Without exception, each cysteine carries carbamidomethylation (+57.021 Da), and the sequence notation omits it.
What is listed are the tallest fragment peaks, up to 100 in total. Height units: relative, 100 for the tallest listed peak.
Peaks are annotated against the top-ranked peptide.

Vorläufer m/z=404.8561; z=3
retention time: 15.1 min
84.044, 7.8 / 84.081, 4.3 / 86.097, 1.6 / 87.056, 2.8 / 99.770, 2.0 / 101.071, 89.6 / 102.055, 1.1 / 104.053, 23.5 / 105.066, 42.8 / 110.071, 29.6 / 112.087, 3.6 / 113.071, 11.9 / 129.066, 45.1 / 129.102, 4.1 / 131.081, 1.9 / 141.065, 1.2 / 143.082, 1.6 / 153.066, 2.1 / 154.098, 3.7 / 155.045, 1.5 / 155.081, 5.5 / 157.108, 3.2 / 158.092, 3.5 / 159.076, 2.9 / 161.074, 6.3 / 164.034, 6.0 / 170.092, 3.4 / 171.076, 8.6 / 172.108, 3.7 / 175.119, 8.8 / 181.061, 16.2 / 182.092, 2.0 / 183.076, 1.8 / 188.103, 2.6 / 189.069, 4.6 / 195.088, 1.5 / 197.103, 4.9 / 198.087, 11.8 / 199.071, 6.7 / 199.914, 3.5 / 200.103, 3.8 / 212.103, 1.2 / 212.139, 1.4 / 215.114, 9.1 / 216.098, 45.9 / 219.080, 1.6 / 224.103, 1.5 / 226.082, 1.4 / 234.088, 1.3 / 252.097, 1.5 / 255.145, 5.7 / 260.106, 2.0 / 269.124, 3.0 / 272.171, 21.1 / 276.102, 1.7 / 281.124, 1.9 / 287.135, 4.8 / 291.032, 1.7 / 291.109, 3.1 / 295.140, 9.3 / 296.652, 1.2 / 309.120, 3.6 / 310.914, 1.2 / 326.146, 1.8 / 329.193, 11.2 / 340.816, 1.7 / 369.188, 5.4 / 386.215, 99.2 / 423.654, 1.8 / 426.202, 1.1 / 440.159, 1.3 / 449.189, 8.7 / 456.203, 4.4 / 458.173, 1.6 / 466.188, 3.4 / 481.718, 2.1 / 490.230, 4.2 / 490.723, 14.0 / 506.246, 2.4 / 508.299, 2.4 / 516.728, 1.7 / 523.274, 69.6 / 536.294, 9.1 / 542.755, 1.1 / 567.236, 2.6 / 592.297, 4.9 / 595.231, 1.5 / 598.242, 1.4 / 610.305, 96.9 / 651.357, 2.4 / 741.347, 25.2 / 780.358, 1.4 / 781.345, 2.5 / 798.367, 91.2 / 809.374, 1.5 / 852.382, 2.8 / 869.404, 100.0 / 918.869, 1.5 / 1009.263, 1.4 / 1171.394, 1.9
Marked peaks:
175.12,y(1) +R
272.17,y(2) +P
329.19,y(3) +G
386.22,y(4) +G
523.27,y(5) +H
610.31,y(6) +S
741.35,y(7) +M
798.37,y(8) +G
869.40,y(9) +A
542.76,y(11)^2 +SQ
129.07,b(2) +GA
216.10,b(3) +S
157.11,y(1)-18
158.09,y(1)-17
255.15,y(2)-17
369.19,y(4)-17
506.25,y(5)-17
592.30,y(6)-18
296.65,y(6)-18^2
780.36,y(8)-18
781.35,y(8)-17
852.38,y(9)-17
426.20,y(9)-18^2
490.23,y(10)-18^2
490.72,y(10)-17^2
198.09,b(3)-18
326.15,b(4)-18
101.07,a(2)
188.10,a(3)
131.08,int(AS-28)
141.07,int(AS-18)
155.08,int(GP)
159.08,int(AS)
161.07,int(GM-28)
172.11,int(QA-28)
189.07,int(GM)
195.09,int(HG)
200.10,int(QA)
212.10,int(GGP)
219.08,int(MS)
260.11,int(AGM)
269.12,int(ASQ-18)
276.10,int(GMS)
287.14,int(ASQ)
84.04,immonium Q-17
104.05,immonium M
110.07,immonium H
112.09,immonium R-17
Hits:
* GASQAGMSHGGPR | 99%
Monoisotopic mass: 1211.5466 Da
Precursor mass error: -0.1 ppm
Explained intensity: 80%
Backbone bonds with an ion: 11 of 12
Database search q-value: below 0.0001
Precursor neutral mass: 1211.546 Da
Order not fixed by the main ion series: G1-A2

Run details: In terms of species, the sample is from Schistosoma mansoni. Sample conditions: material: esophageal fragment; time: adult, 45 days after mouse infection. The protease here was trypsin.